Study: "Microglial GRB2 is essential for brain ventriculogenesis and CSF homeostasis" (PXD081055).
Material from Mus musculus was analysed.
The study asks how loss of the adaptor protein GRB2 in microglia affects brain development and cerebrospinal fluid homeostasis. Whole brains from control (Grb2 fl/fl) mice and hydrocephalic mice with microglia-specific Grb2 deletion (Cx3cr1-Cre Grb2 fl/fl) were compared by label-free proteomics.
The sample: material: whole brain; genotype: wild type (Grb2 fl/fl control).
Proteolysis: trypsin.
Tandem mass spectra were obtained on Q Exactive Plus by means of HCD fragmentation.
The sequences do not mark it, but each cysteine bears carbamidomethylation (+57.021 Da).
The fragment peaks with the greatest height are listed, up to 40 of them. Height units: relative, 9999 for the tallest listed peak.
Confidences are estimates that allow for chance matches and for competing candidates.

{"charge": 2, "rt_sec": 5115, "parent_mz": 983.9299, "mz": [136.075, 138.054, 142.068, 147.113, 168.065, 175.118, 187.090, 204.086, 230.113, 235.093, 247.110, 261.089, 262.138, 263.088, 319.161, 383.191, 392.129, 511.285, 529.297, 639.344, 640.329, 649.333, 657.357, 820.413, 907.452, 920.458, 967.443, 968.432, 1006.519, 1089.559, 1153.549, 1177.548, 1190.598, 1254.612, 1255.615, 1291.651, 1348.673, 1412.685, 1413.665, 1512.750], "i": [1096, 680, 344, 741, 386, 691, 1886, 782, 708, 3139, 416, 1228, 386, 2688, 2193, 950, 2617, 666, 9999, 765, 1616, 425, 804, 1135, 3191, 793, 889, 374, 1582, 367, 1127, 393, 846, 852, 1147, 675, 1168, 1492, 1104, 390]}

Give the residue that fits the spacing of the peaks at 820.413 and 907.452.
Here the gap is 87.039, a match for serine (S) with its residue mass of 87.032.

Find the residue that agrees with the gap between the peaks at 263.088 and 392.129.
It works out to 129.041, which fits glutamate (E) (residue mass 129.043).

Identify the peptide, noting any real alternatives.
1. MMEYGTTM(+15.99)VSYQPLGDK 0.99

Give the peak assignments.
{"529.30": "y5", "907.45": "y8", "235.09": "a2", "263.09": "b2", "392.13": "b3", "319.16": "y3", "640.33": "y6-17", "1006.52": "y9", "1412.69": "y13", "261.09": "internal-ME", "1348.67": "y13-64", "1255.62": "y11 13C", "820.41": "y7", "1153.55": "y10", "136.08": "Imm-Y", "383.19": "internal-PLGD", "1254.61": "y11", "1190.60": "y11-64", "657.36": "y6", "639.34": "y6-18", "147.11": "y1", "1291.65": "y12-64", "511.29": "y5-18", "247.11": "internal-M(+15.99)V", "262.14": "y2", "1089.56": "y10-64"}

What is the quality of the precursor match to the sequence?
The calculated m/z comes out at 983.9334, for an error of -3.5 ppm.